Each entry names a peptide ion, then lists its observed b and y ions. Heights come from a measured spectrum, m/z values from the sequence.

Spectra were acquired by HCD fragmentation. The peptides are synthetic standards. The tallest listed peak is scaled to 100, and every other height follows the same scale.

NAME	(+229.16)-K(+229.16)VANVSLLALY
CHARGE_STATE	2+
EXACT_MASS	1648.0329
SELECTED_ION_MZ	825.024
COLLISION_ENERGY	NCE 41
182.081=2% [y1]
295.165=2% [y2]
485.826=26% [b5 2+]
529.342=100% [b6 2+]
585.884=37% [b7 2+]
587.428=5% [b1]
642.426=10% [b8 2+]
677.945=2% [b9 2+]
686.497=3% [b2]
757.534=2% [b3]
871.577=7% [b4]
970.645=3% [b5]
1057.677=7% [b6]
1170.761=4% [b7]
1283.845=1% [b8]
//

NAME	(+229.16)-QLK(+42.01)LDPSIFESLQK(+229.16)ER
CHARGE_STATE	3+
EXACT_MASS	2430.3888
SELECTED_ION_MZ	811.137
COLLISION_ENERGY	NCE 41
120.081=19% [immonium F]
175.119=37% [y1]
304.162=7% [y2]
321.213=14% [b3 2+]
331.213=3% [y3 2+]
358.229=100% [b1]
377.755=2% [b4 2+]
395.243=5% [y4 2+]
435.268=2% [b5 2+]
451.785=4% [y5 2+]
471.313=45% [b2]
483.795=2% [b6 2+]
495.301=18% [y6 2+]
527.311=1% [b7 2+]
559.822=3% [y7 2+]
633.356=10% [y8 2+]
641.418=66% [b3]
661.419=6% [y3]
689.898=5% [y9 2+]
733.414=5% [y10 2+]
754.502=25% [b4]
781.941=56% [y11 2+]
789.478=7% [y4]
839.454=2% [y12 2+]
869.529=86% [b5]
895.996=1% [y13 2+]
902.562=5% [y5]
966.582=1% [b6]
981.049=1% [y14 2+]
989.594=18% [y6]
1053.614=10% [b7]
1118.637=12% [y7]
1129.146=2% [b15 2+]
1166.698=1% [b8]
1265.705=18% [y8]
1378.789=3% [y9]
1465.821=4% [y10]
1562.874=18% [y11]
1677.901=3% [y12]
//

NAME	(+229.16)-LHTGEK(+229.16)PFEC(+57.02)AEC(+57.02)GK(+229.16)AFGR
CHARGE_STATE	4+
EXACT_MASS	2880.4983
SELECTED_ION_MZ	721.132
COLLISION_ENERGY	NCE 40
175.119=91% [y1]
232.140=15% [y2]
343.254=100% [b1]
375.566=7% [b6 3+]
379.209=20% [y3]
432.766=9% [y6 2+]
450.246=21% [y4]
480.313=46% [b2]
512.782=51% [y7 2+]
553.297=7% [b10 3+]
562.845=96% [b6 2+]
581.361=21% [b3]
612.821=9% [y9 2+]
638.382=13% [b4]
684.906=12% [b8 2+]
692.837=36% [y10 2+]
705.701=18% [y14 3+]
749.427=31% [b9 2+]
757.358=18% [y11 2+]
767.425=44% [b5]
767.722=10% [y16 3+]
801.405=36% [y17 3+]
811.427=12% [b15 3+]
829.442=10% [b10 2+]
835.106=10% [b16 3+]
847.091=42% [y18 3+]
864.961=12% [b11 2+]
879.419=79% [y13 2+]
903.136=53% [b18 3+]
929.482=18% [b12 2+]
1024.556=26% [y7]
1058.048=16% [y14 2+]
1151.080=22% [y16 2+]
1201.604=21% [y17 2+]
1384.666=14% [y10]
1757.830=13% [y13]
//

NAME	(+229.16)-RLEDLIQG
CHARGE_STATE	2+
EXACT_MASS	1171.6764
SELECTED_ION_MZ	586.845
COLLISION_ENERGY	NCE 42
204.098=4% [y2]
372.216=100% [b4 2+]
386.271=3% [b1]
428.758=14% [b5 2+]
485.300=5% [b6 2+]
549.329=2% [b7 2+]
628.398=2% [b3]
743.425=32% [b4]
856.509=11% [b5]
969.593=2% [b6]
//

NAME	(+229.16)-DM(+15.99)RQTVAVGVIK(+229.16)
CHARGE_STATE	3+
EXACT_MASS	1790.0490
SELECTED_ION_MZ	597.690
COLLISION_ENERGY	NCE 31
324.670=12% [b3 2+]
345.197=100% [b1]
376.276=75% [y1]
488.758=25% [b6 2+]
489.360=75% [y2]
524.276=38% [b7 2+]
573.811=50% [b8 2+]
588.428=25% [y3]
602.321=38% [b9 2+]
645.450=100% [y4]
651.856=38% [b10 2+]
708.398=12% [b11 2+]
723.937=88% [y11 2+]
744.518=25% [y5]
815.555=25% [y6]
//

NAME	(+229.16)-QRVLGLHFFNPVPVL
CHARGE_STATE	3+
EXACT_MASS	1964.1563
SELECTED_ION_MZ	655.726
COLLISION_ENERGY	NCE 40
120.081=19% [immonium F]
231.170=7% [y2]
257.669=1% [b2 2+]
328.223=18% [y3]
392.256=2% [b5 2+]
448.798=12% [b6 2+]
514.330=2% [b2]
517.327=100% [b7 2+]
590.861=40% [b8 2+]
664.395=14% [b9 2+]
721.417=56% [b10 2+]
769.943=7% [b11 2+]
783.504=3% [b5]
896.588=11% [b6]
1033.647=3% [b7]
//

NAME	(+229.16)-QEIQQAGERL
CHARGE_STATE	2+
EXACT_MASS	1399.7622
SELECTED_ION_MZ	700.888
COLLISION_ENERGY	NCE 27
288.203=64% [y2]
358.229=60% [b1]
474.267=11% [y4]
487.271=74% [b2]
545.304=14% [y5]
600.355=43% [b3]
635.341=100% [b9 2+]
673.363=28% [y6]
728.414=43% [b4]
801.421=31% [y7]
856.473=32% [b5]
914.505=49% [y8]
927.510=37% [b6]
984.531=10% [b7]
1113.574=25% [b8]
//